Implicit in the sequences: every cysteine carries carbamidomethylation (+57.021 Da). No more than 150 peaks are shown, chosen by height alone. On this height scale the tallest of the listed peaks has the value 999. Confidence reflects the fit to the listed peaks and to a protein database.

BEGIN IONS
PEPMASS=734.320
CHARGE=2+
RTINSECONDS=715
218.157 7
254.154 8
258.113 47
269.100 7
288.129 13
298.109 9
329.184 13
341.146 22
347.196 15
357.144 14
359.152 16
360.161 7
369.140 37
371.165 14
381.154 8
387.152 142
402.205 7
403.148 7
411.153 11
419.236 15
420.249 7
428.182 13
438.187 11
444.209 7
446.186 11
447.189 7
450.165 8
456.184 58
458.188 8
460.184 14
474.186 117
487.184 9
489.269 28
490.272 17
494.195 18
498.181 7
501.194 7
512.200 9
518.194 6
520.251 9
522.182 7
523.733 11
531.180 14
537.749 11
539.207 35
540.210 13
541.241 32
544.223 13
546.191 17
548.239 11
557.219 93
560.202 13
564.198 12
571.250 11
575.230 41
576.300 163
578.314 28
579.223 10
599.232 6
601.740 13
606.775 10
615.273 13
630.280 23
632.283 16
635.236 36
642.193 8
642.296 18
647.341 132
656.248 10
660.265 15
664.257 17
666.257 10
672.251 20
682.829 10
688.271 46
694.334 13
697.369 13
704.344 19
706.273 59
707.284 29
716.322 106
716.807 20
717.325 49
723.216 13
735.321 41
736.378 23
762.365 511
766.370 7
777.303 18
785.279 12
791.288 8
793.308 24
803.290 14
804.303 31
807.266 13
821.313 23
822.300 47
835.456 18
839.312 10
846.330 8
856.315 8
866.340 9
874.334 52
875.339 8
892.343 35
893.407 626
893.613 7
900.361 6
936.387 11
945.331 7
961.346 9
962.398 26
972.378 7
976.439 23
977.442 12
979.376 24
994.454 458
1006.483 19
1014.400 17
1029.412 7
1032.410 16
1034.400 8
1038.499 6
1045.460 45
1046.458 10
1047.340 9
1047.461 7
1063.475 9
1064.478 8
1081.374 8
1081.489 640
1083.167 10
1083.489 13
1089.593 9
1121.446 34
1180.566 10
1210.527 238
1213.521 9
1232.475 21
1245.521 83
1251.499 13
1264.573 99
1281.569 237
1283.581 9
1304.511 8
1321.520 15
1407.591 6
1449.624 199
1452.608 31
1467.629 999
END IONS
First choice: ADAESTMDASAAEAK, probability 0.99
PTMs: none | Chemical formula: C57H94N16O27S | Theoretical neutral mass: 1466.6195 Da | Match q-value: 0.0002 | Measured neutral mass: 1466.625 Da | Peptide ends: one end was not made by the enzyme
Peak labels: 347.196 y3, 489.269 y5, 576.300 y6, 647.341 y7, 762.365 y8, 893.407 y9, 994.454 y10, 1081.489 y11, 541.241 y11++, 1210.527 y12, 1281.569 y13, 258.113 b3, 387.152 b4, 474.186 b5, 575.230 b6, 706.273 b7, 821.313 b8, 892.343 b9, 979.376 b10, 1121.446 b12, 1321.520 b14, 329.184 y3-H2O, 976.439 y10-H2O, 1063.475 y11-H2O, 632.283 y13-H2O++, 369.140 b4-H2O, 557.219 b6-H2O, 688.271 b7-H2O, 803.290 b8-H2O, 874.334 b9-H2O, 1032.410 b11-H2O, 1232.475 b13-H2O, 793.308 a8, 1467.629 p, 403.148 internal DAES, 490.272 y5 M+1, 875.339 b9-H2O M+1, 977.442 y10-H2O M+1, 1064.478 y11-H2O M+1

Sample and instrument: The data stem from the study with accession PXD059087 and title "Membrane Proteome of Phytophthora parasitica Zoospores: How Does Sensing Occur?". Sample: Phytophthora nicotianae. Sample details: material: zoospore flagella membrane fraction; time: zoospore stage; medium: V8 liquid medium, then 2% water agar for 7 days, zoospores released in water; extract: membrane-enriched (Mem-PER), SDS-PAGE gel band in-gel tryptic digest. Proteins were cut into peptides with trypsin. What were the spectra measured on? timsTOF Pro.